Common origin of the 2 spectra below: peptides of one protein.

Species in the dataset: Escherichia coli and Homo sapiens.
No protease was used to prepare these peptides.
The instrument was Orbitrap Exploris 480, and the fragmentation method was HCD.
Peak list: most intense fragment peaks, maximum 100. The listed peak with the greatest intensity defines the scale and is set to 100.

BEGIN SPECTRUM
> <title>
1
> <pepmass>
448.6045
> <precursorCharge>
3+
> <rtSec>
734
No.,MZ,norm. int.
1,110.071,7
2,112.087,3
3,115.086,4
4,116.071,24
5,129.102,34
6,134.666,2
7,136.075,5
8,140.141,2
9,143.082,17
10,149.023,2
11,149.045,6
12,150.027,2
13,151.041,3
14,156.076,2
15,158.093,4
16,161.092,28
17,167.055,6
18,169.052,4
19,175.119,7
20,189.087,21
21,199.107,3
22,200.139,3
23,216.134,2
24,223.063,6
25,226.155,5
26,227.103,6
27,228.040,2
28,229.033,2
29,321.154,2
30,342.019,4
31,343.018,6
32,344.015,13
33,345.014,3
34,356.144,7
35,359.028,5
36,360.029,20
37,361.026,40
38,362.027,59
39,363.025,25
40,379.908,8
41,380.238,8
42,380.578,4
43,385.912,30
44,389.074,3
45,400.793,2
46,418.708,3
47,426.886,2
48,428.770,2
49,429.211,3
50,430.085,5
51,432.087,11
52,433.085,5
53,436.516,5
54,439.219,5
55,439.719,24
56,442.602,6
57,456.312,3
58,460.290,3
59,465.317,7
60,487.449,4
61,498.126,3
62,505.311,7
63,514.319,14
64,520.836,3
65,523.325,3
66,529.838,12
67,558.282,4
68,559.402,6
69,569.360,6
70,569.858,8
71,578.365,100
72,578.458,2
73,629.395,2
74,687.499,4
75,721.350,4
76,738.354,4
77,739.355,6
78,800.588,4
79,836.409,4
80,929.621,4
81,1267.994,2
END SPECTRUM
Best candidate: STPEEIKKRKK - high, 99%
Ions assigned: 559.402: y4, 687.499: y5, 800.588: y6, 400.793: y6²⁺, 929.621: y7, 465.317: y7²⁺, 529.838: y8²⁺, 578.365: y9²⁺, 385.912: y9³⁺, 189.087: b2, 129.102: y1-H2O, 456.312: y7-H2O²⁺, 520.836: y8-H2O²⁺, 569.360: y9-H2O²⁺, 161.092: a2, 442.602: p-H2O³⁺, 356.144: PEE internal, 112.087: R-NH3 immonium, 569.858: y9-H2O²⁺ isotope

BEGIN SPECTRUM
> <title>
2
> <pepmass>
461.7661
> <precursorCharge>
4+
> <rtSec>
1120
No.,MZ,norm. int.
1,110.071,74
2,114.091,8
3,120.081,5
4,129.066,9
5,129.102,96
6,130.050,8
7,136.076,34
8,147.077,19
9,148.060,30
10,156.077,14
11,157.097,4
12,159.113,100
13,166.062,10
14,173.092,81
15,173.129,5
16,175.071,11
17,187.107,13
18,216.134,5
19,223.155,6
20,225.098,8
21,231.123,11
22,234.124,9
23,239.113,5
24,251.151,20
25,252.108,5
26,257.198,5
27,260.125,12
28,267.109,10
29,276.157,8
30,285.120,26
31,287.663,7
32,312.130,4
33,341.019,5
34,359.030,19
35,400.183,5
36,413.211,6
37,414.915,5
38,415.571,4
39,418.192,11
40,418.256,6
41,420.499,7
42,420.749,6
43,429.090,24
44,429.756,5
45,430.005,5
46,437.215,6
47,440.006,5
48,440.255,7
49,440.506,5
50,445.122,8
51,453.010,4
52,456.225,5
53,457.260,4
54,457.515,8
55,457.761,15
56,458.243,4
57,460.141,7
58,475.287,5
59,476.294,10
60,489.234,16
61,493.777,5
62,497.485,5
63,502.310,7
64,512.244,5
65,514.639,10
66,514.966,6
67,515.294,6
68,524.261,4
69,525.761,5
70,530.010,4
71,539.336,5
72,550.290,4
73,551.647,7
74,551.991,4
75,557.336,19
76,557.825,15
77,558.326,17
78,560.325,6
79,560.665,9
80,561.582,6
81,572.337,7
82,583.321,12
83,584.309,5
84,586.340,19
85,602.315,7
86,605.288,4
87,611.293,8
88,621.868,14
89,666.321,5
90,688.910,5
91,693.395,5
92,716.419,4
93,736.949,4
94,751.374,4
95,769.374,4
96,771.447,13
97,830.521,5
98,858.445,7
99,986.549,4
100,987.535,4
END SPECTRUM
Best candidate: SSKDAIKKKFQGIKHE - high, 99%
Ions assigned: 148.060: y1, 285.120: y2, 413.211: y3, 583.321: y5, 858.445: y7, 986.549: y8, 493.777: y8²⁺, 557.825: y9²⁺, 621.868: y10²⁺, 414.915: y10³⁺, 476.294: y12³⁺, 771.447: y13²⁺, 514.639: y13³⁺, 557.336: y14³⁺, 586.340: y15³⁺, 440.006: y15⁴⁺, 175.071: b2, 418.192: b4, 489.234: b5, 602.315: b6, 429.756: b8²⁺, 440.255: b12³⁺, 716.419: b13²⁺, 130.050: y1-H2O, 267.109: y2-H2O, 400.183: b4-H2O, 584.309: b6-H2O, 420.749: b8-H2O²⁺, 558.326: b10-H2O²⁺, 147.077: a2, 457.260: p-H2O⁴⁺, 457.515: p-NH3⁴⁺, 110.071: H immonium, 120.081: F immonium, 457.761: p-NH3⁴⁺ isotope

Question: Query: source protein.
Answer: Destrin (DSTN, P60981, Homo sapiens).

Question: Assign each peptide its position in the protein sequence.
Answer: STPEEIKKRKK (24-34), SSKDAIKKKFQGIKHE (119-134).

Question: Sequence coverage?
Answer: 27 of 165 residues; coverage 16%.